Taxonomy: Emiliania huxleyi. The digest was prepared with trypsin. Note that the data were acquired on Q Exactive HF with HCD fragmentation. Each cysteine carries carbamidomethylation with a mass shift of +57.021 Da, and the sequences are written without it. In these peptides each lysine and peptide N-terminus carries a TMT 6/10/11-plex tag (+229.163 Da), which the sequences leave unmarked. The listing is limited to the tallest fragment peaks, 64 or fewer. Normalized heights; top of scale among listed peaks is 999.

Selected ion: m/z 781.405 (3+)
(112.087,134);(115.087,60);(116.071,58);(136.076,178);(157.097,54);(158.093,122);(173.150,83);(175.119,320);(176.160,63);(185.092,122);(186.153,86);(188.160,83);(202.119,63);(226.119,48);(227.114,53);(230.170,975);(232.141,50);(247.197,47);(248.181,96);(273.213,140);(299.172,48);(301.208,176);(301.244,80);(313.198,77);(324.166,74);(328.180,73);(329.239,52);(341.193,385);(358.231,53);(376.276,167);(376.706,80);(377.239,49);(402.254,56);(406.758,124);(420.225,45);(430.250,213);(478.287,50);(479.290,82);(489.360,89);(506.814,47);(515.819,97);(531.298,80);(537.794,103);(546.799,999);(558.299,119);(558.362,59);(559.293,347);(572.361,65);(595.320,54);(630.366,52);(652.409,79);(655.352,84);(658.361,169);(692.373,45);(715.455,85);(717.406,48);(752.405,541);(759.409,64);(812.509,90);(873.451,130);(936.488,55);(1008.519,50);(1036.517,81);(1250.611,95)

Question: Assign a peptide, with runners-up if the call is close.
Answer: AEEVTGGYVDPSRPPPGAASR
Confidence in the match: near certain

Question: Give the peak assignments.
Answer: 112.09 is imm(R-NH3) | 136.08 is imm(Y) | 157.10 is int PS-CO | 158.09 is y1-NH3 | 175.12 is y1 | 185.09 is int PS | 226.12 is int PGA | 230.17 is whole tag | 273.21 is a1 | 301.21 is b1 | 328.18 is y7(2+) | 341.19 is int PSR | 376.71 is y8(2+) | 402.25 is a2 | 420.23 is int PPPGA | 430.25 is b2 | 531.30 is a3 | 537.79 is y11-H2O(2+) | 546.80 is y11(2+) | 558.30 is y6 | 559.29 is b3 | 630.37 is a4 | 655.35 is y7 | 658.36 is b4 | 752.41 is y8 | 759.41 is b5 | 873.45 is b7 | 1008.52 is a8 | 1036.52 is b8 | 1250.61 is b10

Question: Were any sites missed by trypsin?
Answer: No missed sites.

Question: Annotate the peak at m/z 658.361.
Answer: The ion b4 accounts for m/z 658.361: the first 4 residues (AEEV), charge 1+.